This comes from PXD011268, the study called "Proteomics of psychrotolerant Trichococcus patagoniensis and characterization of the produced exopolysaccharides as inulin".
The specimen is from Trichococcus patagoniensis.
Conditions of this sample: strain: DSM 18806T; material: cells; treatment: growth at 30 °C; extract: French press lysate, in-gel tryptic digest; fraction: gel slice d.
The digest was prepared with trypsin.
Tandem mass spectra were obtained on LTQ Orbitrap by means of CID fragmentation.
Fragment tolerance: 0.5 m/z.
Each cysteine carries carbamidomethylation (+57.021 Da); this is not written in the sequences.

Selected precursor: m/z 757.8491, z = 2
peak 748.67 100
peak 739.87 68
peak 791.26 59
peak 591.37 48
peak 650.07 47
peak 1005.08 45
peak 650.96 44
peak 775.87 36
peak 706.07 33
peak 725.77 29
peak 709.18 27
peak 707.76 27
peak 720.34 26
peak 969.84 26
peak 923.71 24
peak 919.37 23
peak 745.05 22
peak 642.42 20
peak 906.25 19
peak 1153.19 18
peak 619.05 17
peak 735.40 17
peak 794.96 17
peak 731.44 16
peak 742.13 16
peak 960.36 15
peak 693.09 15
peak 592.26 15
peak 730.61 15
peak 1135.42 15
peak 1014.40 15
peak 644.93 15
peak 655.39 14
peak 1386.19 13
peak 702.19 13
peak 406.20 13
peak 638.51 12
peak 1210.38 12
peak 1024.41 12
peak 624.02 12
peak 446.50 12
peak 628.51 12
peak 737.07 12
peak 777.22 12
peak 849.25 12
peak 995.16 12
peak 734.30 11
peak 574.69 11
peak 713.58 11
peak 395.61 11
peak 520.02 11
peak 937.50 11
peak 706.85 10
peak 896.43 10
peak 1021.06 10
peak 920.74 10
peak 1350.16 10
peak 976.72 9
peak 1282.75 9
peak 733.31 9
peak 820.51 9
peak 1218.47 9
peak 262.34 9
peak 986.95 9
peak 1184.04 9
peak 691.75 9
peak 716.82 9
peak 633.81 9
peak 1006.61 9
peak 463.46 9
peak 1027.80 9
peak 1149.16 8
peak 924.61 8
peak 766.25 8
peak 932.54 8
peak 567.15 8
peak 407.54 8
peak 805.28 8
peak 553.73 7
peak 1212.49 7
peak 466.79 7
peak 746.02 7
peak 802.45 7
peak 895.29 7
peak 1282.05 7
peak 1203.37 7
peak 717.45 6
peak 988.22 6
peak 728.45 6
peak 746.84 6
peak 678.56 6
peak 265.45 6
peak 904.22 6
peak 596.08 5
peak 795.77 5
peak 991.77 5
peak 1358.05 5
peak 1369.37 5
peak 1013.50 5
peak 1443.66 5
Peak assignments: parent-H2O++ 748.67 | y8 791.26 | y6 591.37 | b6-H2O 706.07 | y7 720.34 | y9 919.37 | b8-H2O 906.25 | y6 isotope 592.26 | y11-H2O 1135.42 | y4 406.20 | b7-H2O 777.22 | b9 995.16 | y5 520.02 | b5 596.08
Ranking: {"LTM[Oxidation]M[Oxidation]SQAEANSATK": "high"}
Modifications: oxidation on M3 and oxidation on M4
Molecular formula: C59H103N17O25S2
Calculated monoisotopic mass: 1513.6752 Da
Precursor mass error: +5.5 ppm
Explained intensity: 25%
Order not fixed by the main ion series: L1-S5, S11-K14